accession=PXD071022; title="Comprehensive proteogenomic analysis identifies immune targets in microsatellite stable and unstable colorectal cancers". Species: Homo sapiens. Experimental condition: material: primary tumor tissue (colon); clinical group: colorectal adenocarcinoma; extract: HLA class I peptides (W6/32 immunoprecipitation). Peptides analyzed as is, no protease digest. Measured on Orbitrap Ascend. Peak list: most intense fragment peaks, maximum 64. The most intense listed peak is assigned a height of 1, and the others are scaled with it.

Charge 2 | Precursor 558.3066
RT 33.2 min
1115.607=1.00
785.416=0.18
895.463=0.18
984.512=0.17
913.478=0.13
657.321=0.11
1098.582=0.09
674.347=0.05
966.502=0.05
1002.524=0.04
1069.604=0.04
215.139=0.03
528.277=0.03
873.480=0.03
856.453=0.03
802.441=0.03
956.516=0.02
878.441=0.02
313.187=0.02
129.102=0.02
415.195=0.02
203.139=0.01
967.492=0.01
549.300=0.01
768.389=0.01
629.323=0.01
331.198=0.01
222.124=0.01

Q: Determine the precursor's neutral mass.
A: 1114.599 Da; that is (m/z − 1.00728) times 2.

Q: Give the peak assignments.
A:
y(2) 203.139
y(3) 331.198
b(3) 415.195
b(4) 528.277
b(5) 657.321
b(6) 785.416
b(7) 913.478
b(8) 984.512
y(3)-H2O 313.187
b(6)-NH3 768.389
b(7)-H2O 895.463
b(8)-H2O 966.502
b(8)-NH3 967.492
a(5) 629.323
a(8) 956.516
parent-H2O²⁺ 549.300
parent 1115.607

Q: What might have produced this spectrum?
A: REEIEKQAL (prob. 99%)

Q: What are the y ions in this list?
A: y2 and y3.

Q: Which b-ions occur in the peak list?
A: b3, b4, b5, b6, b7 and b8.

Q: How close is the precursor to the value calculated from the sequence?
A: The error is +0.4 ppm relative to the theoretical m/z of 558.3064.